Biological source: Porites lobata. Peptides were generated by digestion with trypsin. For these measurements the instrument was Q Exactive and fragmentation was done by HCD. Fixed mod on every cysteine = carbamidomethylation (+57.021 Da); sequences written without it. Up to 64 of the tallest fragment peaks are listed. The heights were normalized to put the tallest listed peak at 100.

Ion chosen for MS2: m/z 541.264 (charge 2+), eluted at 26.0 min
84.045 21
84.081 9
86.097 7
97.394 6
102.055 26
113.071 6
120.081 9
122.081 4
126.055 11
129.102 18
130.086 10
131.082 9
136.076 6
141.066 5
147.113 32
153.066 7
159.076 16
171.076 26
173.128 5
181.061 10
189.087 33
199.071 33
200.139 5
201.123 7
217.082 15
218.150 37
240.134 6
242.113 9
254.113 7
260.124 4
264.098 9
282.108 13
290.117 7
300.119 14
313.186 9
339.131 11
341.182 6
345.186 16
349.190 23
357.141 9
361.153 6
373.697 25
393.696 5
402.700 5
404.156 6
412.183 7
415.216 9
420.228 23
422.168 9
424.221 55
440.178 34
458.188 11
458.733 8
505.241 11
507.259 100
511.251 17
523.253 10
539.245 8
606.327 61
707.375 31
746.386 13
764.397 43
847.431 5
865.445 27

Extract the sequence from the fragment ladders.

The 2+ precursor at m/z 541.264 corresponds to a neutral mass of 1080.513 Da.

y ladder, read from the C-terminal end, beginning with water plus a proton (19.018):
y1 147.113: +128.095 = K
y2 218.150: +71.037 = A
y3 349.190: +131.040 = M
y4 420.228: +71.038 = A
y5 507.259: +87.031 = S
y6 606.327: +99.068 = V
y7 707.375: +101.048 = T
y8 764.397: +57.022 = G
y9 865.445: +101.048 = T
The last y ion falls 216.08 short of MH+, which corresponds to perhaps D + T, or E + S (order unknown)

From these steps alone: <gap 216.08>TGTVSAMAK.

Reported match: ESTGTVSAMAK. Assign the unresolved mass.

216.08 Da is ES, whose residues add up to 216.075.
The peptide's calculated mass is 1080.512 Da.

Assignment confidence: confident
Identified fragments: 84.045 (immonium E-H2O) | 84.081 (immonium K-NH3) | 102.055 (a1) | 129.102 (y1-H2O) | 130.086 (y1-NH3) | 131.082 (int TG-CO) | 141.066 (int TG-H2O) | 147.113 (y1) | 159.076 (int TG) | 189.087 (a2) | 199.071 (b2-H2O) | 200.139 (y2-H2O) | 201.123 (y2-NH3) | 217.082 (b2) | 218.150 (y2) | 242.113 (int TGT-H2O) | 260.124 (int TGT) | 290.117 (int SAM) | 300.119 (b3-H2O) | 345.186 (y7-H2O^2+) | 349.190 (y3) | 357.141 (b4-H2O) | 361.153 (int SAMA) | 373.697 (y8-H2O^2+) | 420.228 (y4) | 424.221 (y9-H2O^2+) | 458.188 (b5-H2O) | 507.259 (y5) | 606.327 (y6) | 707.375 (y7) | 746.386 (y8-H2O) | 764.397 (y8) | 847.431 (y9-H2O) | 865.445 (y9)